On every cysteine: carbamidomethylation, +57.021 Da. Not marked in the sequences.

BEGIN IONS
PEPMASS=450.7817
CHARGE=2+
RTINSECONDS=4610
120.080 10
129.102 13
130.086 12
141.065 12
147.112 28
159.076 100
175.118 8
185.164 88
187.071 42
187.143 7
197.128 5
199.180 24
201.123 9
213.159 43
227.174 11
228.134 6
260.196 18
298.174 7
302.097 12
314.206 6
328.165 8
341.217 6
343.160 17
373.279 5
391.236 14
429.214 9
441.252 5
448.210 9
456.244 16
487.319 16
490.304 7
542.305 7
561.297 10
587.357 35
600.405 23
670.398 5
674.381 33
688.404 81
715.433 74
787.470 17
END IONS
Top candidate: LVTPVMLK, probability 0.99
Precursor error: -2.8 ppm
Precursor neutral mass: 899.549 Da
Ions assigned:
mz,ion
129.102,y1-H2O+
130.086,y1-NH3+
147.112,y1+
185.164,a2+
197.128,internal PV
201.123,internal VT
213.159,b2+
260.196,y2+
298.174,internal VTP
314.206,b3+
328.165,internal PVM
391.236,y3+
429.214,internal TPVM
441.252,internal PVML
490.304,y4+
587.357,y5+
670.398,y6-H2O+
688.404,y6+
787.470,y7+
Looks chimeric with: DADLNLIK/2 at m/z 451.25, with b2+ 187.071, b3+ 302.097, y3+ 373.279, y4+ 487.319, y5+ 600.405, y6+ 715.433

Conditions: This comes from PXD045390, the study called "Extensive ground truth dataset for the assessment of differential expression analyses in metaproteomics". Digestion of the proteins employed trypsin. Mass spectrometer Orbitrap Exploris 480, fragmentation HCD.